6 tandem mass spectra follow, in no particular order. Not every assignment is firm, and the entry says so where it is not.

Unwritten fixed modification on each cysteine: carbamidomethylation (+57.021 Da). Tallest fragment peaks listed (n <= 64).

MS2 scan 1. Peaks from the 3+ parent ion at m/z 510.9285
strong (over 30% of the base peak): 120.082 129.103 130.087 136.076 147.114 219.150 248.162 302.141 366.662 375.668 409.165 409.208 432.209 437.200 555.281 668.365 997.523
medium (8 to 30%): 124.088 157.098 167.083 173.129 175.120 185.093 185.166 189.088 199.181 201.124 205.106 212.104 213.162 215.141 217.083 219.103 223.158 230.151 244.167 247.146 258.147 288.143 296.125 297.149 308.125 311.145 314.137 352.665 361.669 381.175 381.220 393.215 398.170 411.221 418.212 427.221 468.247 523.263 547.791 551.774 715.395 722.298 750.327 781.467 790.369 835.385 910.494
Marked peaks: no assignments
Rank 1: no peptide assigned

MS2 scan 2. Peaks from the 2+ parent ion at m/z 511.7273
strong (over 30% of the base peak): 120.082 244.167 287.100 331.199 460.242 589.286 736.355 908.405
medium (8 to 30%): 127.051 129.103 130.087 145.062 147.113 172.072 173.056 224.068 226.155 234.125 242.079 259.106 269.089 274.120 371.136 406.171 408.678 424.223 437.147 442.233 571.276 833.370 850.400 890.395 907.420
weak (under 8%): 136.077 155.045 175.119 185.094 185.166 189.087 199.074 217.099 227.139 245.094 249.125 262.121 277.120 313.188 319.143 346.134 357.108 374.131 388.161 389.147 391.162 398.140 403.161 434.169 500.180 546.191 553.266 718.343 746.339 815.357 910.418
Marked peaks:
m/z 244.167: y2
m/z 589.286: y5
m/z 736.355: y6
m/z 331.199: y3
m/z 460.242: y4
m/z 120.082: immonium F
m/z 287.100: b3
m/z 173.056: b2
m/z 442.233: y4-H2O
m/z 571.276: y5-H2O
m/z 145.062: a2
m/z 129.103: y1-H2O
m/z 147.113: y1
m/z 850.400: y7
m/z 890.395: y8-NH3
m/z 226.155: y2-H2O
m/z 907.420: y8
m/z 833.370: y7-NH3
m/z 130.087: y1-NH3
m/z 172.072: internal GN
m/z 269.089: b3-H2O
m/z 234.125: internal NF-CO
m/z 259.106: a3
m/z 406.171: a4
m/z 262.121: internal NF
m/z 185.094: internal SP
m/z 277.120: internal FE
m/z 155.045: b2-H2O
m/z 313.188: y3-H2O
m/z 249.125: internal FE-CO
m/z 434.169: b4
m/z 718.343: y6-H2O
m/z 546.191: b5-NH3
m/z 227.139: y2-NH3
m/z 391.162: internal NFE
m/z 319.143: internal GNF
Rank 1: N(deam)GNFEESPK (98%)

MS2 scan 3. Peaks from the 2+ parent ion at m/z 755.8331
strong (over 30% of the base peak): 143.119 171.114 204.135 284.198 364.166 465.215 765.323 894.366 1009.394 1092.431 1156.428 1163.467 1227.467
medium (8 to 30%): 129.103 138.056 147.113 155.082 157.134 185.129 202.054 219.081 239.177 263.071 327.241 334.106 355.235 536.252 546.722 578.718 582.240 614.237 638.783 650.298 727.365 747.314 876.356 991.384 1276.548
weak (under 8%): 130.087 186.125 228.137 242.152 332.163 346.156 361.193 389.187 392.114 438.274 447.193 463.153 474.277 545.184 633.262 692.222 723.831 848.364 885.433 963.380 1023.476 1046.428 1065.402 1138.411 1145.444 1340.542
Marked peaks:
m/z 1009.394: y9
m/z 284.198: b3
m/z 143.119: a2
m/z 171.114: b2
m/z 364.166: y3
m/z 465.215: y4
m/z 1163.467: y11-CH4SO
m/z 1227.467: y11
m/z 1092.431: y10-CH4SO
m/z 1156.428: y10
m/z 894.366: y8
m/z 765.323: y7
m/z 204.135: y2
m/z 536.252: y5
m/z 582.240: y11-CH4SO²⁺
m/z 578.718: y10²⁺
m/z 185.129: internal LA
m/z 219.081: internal AM(ox)
m/z 157.134: internal LA-CO
m/z 650.298: y6
m/z 355.235: b4
m/z 129.103: y1-H2O
m/z 1276.548: y12-CH4SO
m/z 263.071: internal M(ox)D
m/z 876.356: y8-H2O
m/z 334.106: internal AM(ox)D
m/z 614.237: y11²⁺
m/z 747.314: precursor-NH3²⁺
m/z 546.722: y10-CH4SO²⁺
m/z 991.384: y9-H2O
m/z 147.113: y1
m/z 327.241: a4
m/z 447.193: internal LAM(ox)D
m/z 1340.542: y12
m/z 392.114: internal M(ox)DE
m/z 438.274: b5-CH4SO
m/z 186.125: y2-H2O
m/z 130.087: y1-NH3
m/z 332.163: internal LAM(ox)
m/z 346.156: y3-H2O
m/z 723.831: precursor-CH4SO²⁺
m/z 1138.411: y10-H2O
m/z 463.153: internal AM(ox)DE
Rank 1: GILAM(ox)DES(fo)NATCGK (90%)

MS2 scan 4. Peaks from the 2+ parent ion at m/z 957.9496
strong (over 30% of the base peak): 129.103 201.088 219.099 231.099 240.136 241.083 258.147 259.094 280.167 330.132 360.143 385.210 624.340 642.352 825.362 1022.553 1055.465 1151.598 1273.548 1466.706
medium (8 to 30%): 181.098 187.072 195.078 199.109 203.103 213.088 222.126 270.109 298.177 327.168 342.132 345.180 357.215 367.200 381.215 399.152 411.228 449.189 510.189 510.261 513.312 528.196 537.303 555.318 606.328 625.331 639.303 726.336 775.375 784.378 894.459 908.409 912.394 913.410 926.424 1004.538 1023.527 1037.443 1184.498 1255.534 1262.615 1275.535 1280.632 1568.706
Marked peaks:
m/z 201.088: y2-H2O
m/z 240.136: b2-H2O
m/z 1273.548: y12
m/z 231.099: internal ET
m/z 642.352: b6
m/z 241.083: internal EE-H2O
m/z 624.340: b6-H2O
m/z 360.143: internal ETE
m/z 280.167: internal PTV-H2O
m/z 1151.598: b11
m/z 1466.706: b14
m/z 219.099: y2
m/z 385.210: internal PTVS
m/z 259.094: internal EE
m/z 258.147: b2
m/z 1022.553: b10
m/z 330.132: y3-H2O
m/z 213.088: internal ET-H2O
m/z 510.261: internal PPSVE
m/z 639.303: internal PPSVEE
m/z 298.177: internal PTV
m/z 625.331: b6-NH3
m/z 1280.632: b12
m/z 775.375: b15-H2O²⁺
m/z 537.303: b5-H2O
m/z 555.318: b5
m/z 203.103: internal ET-CO
m/z 1004.538: b10-H2O
m/z 187.072: internal EG
m/z 1255.534: y12-H2O
m/z 181.098: internal PT-H2O
m/z 342.132: internal ETE-H2O
m/z 449.189: y4
m/z 199.109: internal PT
m/z 381.215: internal VSPP
m/z 1262.615: b12-H2O
m/z 913.410: b17²⁺
m/z 784.378: b15²⁺
Rank 1: EKPTVSPPSVEEGETEEA (99%)

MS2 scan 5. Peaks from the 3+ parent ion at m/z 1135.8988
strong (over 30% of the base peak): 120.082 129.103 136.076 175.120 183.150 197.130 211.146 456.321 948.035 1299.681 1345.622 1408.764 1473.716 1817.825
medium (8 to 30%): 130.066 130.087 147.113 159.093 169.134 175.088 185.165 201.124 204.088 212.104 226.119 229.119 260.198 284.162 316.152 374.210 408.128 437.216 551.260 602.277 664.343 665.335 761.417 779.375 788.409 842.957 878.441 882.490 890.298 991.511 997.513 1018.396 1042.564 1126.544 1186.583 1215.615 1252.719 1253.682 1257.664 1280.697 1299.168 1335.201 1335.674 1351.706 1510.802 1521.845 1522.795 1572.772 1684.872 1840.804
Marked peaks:
m/z 129.103: y1-H2O
m/z 1299.681: y26²⁺ isotope
m/z 136.076: immonium Y
m/z 260.198: y2
m/z 147.113: y1
m/z 1252.719: y12
m/z 201.124: a2
m/z 229.119: b2
m/z 1299.168: y26²⁺
m/z 130.087: y1-NH3
m/z 1042.564: y10
m/z 1510.802: y15
Rank 1: DIMEM(ox)VAPAGPMYQAGTLSGNPLAMTAGIHTLK as its M+3 isotope (40%); alternatively DIM(ox)EMVAPAGPMYQAGTLSGNPLAMTAGIHTLK as its M+3 isotope (15%)
Positional isomers that this scan does not fully resolve.

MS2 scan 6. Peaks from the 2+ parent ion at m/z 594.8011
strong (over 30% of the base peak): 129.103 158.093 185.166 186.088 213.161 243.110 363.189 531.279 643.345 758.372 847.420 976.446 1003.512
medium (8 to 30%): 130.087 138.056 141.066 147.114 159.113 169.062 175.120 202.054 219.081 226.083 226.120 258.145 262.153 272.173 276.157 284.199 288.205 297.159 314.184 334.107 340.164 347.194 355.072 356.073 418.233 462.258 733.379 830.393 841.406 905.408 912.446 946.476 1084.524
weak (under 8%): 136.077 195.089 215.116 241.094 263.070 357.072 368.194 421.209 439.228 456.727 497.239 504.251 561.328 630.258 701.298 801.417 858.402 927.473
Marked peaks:
m/z 186.088: b2
m/z 158.093: a2
m/z 847.420: y8
m/z 243.110: b3
m/z 1003.512: y10
m/z 363.189: y3
m/z 129.103: y1-H2O
m/z 147.114: y1
m/z 733.379: y7
m/z 462.258: y4
m/z 169.062: b2-NH3
m/z 258.145: y2-H2O
m/z 830.393: y8-NH3
m/z 130.087: y1-NH3
m/z 226.083: b3-NH3
m/z 276.157: y2
m/z 561.328: y5
m/z 215.116: a3
Rank 1: NAGVNGS(fo)VVSEK (85%)

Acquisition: The origin of the sample is Arabidopsis thaliana. The digest was prepared with trypsin. Data acquired on Q Exactive.